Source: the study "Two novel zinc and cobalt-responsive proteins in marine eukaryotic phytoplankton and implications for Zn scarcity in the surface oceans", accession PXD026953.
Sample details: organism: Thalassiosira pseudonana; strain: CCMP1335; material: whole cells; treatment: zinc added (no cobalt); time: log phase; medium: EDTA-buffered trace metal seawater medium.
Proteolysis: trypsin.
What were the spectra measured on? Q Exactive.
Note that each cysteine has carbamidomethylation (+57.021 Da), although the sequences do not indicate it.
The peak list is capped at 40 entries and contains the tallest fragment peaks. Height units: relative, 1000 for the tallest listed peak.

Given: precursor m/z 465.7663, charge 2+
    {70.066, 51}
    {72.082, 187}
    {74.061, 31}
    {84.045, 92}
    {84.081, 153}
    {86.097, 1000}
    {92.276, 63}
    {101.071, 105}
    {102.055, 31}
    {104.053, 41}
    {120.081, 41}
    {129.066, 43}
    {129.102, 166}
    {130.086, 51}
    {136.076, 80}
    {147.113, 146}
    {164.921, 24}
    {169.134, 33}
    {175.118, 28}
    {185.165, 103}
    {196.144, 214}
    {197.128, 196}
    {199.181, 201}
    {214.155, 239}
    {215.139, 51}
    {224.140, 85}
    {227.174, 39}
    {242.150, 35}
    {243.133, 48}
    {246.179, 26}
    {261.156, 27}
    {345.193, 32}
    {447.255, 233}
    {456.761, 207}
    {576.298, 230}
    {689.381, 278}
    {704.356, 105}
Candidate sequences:
1. QILEGGSVK, 98%
Modified residues: none; Chemical formula: C40H71N11O14; Calculated mass: 929.5182 Da; Share of listed intensity explained: 77%; Bond coverage: 5 of 8; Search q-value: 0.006; From protein: ATP synthase subunit alpha, chloroplastic (atpA, A0T0P4); Protein positions: 82-90; Precursor neutral mass: 929.518 Da
Interpreted peaks:
    {70.066, 51} unknown
    {72.082, 187} imm(V)
    {74.061, 31} unknown
    {84.045, 92} imm(E-H2O)
    {84.081, 153} imm(K-NH3)
    {86.097, 1000} imm(L/I)
    {92.276, 63} unknown
    {101.071, 105} a1
    {102.055, 31} imm(E)
    {104.053, 41} unknown
    {120.081, 41} unknown
    {129.066, 43} unknown
    {129.102, 166} y1-H2O
    {130.086, 51} y1-NH3
    {136.076, 80} unknown
    {147.113, 146} y1
    {164.921, 24} unknown
    {169.134, 33} unknown
    {175.118, 28} unknown
    {185.165, 103} unknown
    {196.144, 214} unknown
    {197.128, 196} unknown
    {199.181, 201} int. IL-CO
    {214.155, 239} a2
    {215.139, 51} int. LE-CO
    {224.140, 85} b2-H2O
    {227.174, 39} int. IL
    {242.150, 35} b2
    {243.133, 48} int. LE
    {246.179, 26} y2
    {261.156, 27} unknown
    {345.193, 32} y7²⁺
    {447.255, 233} y5
    {456.761, 207} p-H2O²⁺
    {576.298, 230} y6
    {689.381, 278} y7
    {704.356, 105} unknown